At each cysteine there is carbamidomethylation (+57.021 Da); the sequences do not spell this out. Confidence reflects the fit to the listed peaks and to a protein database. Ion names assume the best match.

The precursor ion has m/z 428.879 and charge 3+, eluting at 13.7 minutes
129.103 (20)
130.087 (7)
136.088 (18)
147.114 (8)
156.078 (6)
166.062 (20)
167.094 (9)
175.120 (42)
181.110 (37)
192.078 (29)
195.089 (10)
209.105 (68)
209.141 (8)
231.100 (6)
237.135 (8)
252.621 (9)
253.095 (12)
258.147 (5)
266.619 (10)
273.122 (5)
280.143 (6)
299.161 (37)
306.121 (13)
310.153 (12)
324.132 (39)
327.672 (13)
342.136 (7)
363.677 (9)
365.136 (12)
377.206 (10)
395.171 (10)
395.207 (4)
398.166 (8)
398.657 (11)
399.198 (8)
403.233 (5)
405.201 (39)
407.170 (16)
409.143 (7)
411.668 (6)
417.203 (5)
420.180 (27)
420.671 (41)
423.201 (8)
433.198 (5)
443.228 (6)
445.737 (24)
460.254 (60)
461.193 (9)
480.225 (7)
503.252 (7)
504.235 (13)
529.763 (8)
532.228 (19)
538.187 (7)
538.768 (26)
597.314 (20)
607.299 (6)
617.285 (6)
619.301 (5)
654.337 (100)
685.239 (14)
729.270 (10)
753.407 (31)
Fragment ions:
  175.120 y1 +R
  403.233 y3 +LD
  460.254 y4 +G
  597.314 y5 +H
  299.161 y5^2
  654.337 y6 +G
  327.672 y6^2
  753.407 y7 +V
  377.206 y7^2
  445.737 y8^2 +H
  503.252 y9^2 +D
  538.768 y10^2 +A
  607.299 y11^2 +H
  405.201 y11^3
  209.105 b2 +AH
  280.143 b3 +A
  395.171 b4 +D
  532.228 b5 +H
  266.619 b5^2
  273.122 y2-17
  443.228 y4-17
  529.763 y10-18^2
  181.110 a2
  504.235 a5
  423.201 p-17^3
  167.094 int(GH-28)
  195.089 int(GH)
  209.141 int(HV-28)
  237.135 int(HV)
  253.095 int(DH)
  324.132 int(HAD)
  461.193 int(HADH)
Top candidate: AHADHVGHGLDR (99%)

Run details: The sample under study is from Trichoplusia ni. Conditions of this sample: strain: High Five cells; material: purified recombinant human UBR4/KCMF1/CALM1 complex with copurified insect proteins; extract: HisTrap affinity and size-exclusion purification. The protease used was trypsin. Instrument used: Orbitrap Exploris 480. Fragmentation used: HCD.